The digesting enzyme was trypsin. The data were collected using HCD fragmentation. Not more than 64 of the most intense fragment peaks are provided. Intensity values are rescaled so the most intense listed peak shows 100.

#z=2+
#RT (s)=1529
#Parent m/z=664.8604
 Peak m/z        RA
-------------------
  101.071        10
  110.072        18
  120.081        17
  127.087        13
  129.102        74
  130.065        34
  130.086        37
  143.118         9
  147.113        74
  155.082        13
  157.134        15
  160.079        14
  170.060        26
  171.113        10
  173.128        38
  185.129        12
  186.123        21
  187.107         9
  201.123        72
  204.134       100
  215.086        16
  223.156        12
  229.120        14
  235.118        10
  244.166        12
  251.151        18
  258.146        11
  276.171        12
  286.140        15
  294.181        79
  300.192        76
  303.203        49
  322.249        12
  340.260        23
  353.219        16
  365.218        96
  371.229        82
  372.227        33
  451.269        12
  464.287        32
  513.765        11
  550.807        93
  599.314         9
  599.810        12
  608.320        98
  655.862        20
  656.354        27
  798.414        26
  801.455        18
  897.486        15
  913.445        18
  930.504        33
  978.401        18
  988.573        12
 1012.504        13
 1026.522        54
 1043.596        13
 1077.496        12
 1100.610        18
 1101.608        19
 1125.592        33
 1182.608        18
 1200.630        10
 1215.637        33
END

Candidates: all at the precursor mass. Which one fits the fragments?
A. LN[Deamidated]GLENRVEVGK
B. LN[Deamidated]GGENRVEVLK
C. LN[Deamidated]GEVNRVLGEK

Answer: A
b and y ion matches: 18 for A, 9 for B and 9 for C.

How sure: high, 99%
Fragment ions:
  204.134 y2
  608.320 y11++
  550.807 y10++
  129.102 y1-H2O
  147.113 y1
  201.123 a2
  1026.522 b9
  303.203 y3
  130.086 y1-NH3
  1215.637 y11
  1125.592 b10
  930.504 y8
  656.354 precursor-NH3++
  798.414 b7
  186.123 y2-H2O
  655.862 precursor-H2O++
  1101.608 y10 iso1
  801.455 y7
  1100.610 y10
  1182.608 b11
  897.486 b8
  286.140 b3
  229.120 b2
  1043.596 y9
  599.810 y11-NH3++
  258.146 a3
  513.765 b9++
  171.113 int. GL
  187.107 y2-NH3
  599.314 y11-H2O++
  143.118 int. GL-CO